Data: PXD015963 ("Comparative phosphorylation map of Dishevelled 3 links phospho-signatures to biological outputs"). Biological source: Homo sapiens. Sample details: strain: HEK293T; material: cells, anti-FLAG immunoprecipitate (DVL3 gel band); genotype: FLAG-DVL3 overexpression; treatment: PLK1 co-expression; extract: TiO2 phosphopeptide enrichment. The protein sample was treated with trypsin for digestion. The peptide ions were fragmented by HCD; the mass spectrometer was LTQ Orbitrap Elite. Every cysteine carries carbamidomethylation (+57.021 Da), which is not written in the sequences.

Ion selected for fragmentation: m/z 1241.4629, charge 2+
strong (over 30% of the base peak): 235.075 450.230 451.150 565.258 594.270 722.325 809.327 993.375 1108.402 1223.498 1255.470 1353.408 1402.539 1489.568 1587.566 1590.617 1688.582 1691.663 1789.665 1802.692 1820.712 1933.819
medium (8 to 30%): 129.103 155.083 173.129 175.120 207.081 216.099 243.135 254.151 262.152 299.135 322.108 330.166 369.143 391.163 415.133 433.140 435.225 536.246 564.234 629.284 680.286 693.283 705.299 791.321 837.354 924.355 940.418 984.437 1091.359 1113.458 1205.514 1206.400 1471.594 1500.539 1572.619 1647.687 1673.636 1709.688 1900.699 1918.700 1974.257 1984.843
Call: M(ox)SSELETTSFFDS(ph)DEDDSTSR - secure
Modified residues: oxidation on M1 and phosphorylation on S13
Molecular formula: C96H145N24O49PS
Calculated monoisotopic mass: 2480.9051 Da
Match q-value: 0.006
Source protein: Segment polarity protein dishevelled homolog DVL-3 (DVL3, Q92997)
Location: 180-200
Observed mass: 2480.911 Da
Cleavage: one end was not made by the enzyme
What each peak is:
175.120: y1
262.152: y2
450.230: y4
565.258: y5
680.286: y6
809.327: y7
924.355: y8
1091.359: y9
1206.400: y10
1500.539: y12
1587.566: y13
1688.582: y14
1789.665: y15
1918.700: y16
235.075: b2
322.108: b3
451.150: b4
564.234: b5
693.283: b6
791.321: y7-H2O
993.375: y9-H3PO4
1108.402: y10-H3PO4
1255.470: y11-H3PO4
1402.539: y12-H3PO4
1489.568: y13-H3PO4
1590.617: y14-H3PO4
1691.663: y15-H3PO4
1820.712: y16-H3PO4
1900.699: y16-H2O
1933.819: y17-H3PO4
433.140: b4-H2O
629.284: b6-CH4SO
207.081: a2
243.135: internal EL
330.166: internal SEL